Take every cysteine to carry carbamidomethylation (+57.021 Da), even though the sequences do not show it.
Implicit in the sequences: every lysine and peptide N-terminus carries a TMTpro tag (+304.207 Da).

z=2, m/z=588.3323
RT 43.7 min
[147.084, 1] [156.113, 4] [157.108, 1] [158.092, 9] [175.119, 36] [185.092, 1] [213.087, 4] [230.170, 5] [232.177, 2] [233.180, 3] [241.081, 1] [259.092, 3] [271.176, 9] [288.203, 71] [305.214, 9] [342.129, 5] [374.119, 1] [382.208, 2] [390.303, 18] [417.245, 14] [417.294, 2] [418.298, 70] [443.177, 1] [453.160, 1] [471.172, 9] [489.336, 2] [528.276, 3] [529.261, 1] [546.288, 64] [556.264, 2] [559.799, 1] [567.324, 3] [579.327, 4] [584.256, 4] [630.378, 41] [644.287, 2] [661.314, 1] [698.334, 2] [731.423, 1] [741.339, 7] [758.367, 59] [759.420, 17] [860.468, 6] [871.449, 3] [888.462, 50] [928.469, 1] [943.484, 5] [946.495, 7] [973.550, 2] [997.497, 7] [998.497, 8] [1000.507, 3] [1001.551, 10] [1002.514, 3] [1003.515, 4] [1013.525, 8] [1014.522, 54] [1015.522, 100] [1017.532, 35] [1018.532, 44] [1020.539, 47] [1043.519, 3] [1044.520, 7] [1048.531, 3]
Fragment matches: 288.20: y2; 418.30: b1; 546.29: y4; 758.37: y6; 888.46: b5; 630.38: b3; 175.12: y1; 390.30: a1; 759.42: b4; 417.25: y3; 1001.55: b6; 305.21: cleaved tag; 271.18: y2-NH3; 158.09: y1-NH3; 471.17: int(PDEE); 741.34: y6-NH3; 860.47: a5; 342.13: int(PDE); 584.26: int(PDEEL); 579.33: precursor-H2O^2+; 213.09: int(PD); 528.28: y4-H2O; 259.09: int(EE); 973.55: a6; 644.29: y5-NH3; 185.09: int(PD-CO); 529.26: y4-NH3; 731.42: a4; 241.08: int(EE-H2O); 661.31: y5; 157.11: y1-H2O; 374.12: int(DEE)
First choice: IPDEELR
P(correct): 0.99
PTMs: only the fixed ones
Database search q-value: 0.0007
Measured neutral mass: 1174.650 Da
Order not shown by the fragments: none

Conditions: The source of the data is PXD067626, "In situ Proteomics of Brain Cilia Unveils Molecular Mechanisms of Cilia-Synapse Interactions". Taxon: Mus musculus. Recorded for this sample: extract: streptavidin-enriched biotinylated proteins; fraction: fraction 1. Protease: trypsin. Fragmented using HCD.